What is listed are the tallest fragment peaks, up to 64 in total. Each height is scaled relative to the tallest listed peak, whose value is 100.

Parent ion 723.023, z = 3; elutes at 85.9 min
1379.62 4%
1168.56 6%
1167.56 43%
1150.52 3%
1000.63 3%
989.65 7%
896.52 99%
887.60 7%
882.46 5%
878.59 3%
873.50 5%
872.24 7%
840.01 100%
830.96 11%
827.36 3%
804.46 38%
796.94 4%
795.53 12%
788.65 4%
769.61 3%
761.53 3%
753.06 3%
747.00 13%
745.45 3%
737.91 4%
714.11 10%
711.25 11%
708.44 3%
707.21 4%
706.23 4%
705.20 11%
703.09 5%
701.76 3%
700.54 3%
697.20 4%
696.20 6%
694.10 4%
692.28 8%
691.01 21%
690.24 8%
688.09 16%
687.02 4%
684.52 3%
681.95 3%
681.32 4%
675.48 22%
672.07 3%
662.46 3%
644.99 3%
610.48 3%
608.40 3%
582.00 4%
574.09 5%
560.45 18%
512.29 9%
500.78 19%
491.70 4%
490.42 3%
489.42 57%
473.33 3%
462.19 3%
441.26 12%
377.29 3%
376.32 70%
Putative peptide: [Acetyl]-M[Oxidation]NGTLDHPDQPDLDAIK[TMT6plex]
Estimated confidence: confident
Close rivals: nothing close
Modifications: acetylation on the N-terminus, oxidation on M1 and a TMT 6/10/11-plex tag on K17; Monoisotopic mass: 2166.0466 Da; Bond coverage: 10 of 16; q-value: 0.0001; Taxon: Homo sapiens; Precursor neutral mass: 2166.047 Da; Residues whose order the peaks leave open: N2-T4, D6-H7, P8-Q10, P11-D12
Marked peaks:
376.32	y1
377.29	y1 iso1
462.19	b4
489.42	y2
490.42	y2 iso1
500.78	y7²⁺
560.45	y3
675.48	y4
747.00	b13²⁺
788.65	y5
795.53	b14-H2O²⁺
796.94	y12²⁺
804.46	b14²⁺
827.36	b7
830.96	b15-H2O²⁺
840.01	b15²⁺
896.52	b16²⁺
989.65	y16²⁺
1000.63	y7
1150.52	b10-NH3
1167.56	b10
1168.56	b10 iso1
1379.62	b12

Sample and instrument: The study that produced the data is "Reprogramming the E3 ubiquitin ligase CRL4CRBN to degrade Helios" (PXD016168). The sample derives from Homo sapiens. The sample: run type: fraction series; strain: Jurkat; material: cells; health: T-cell acute lymphoblastic leukemia cell line; time: 4 hours; tmt channels: vehicle (DMSO) x3, ALV1 1 µM, ALV2 1 µM; fraction: 8. Peptides were produced with trypsin as the protease. Fragmentation by CID; spectra measured on Orbitrap Fusion Lumos. The fragment scans are low resolution (about ±0.5 m/z).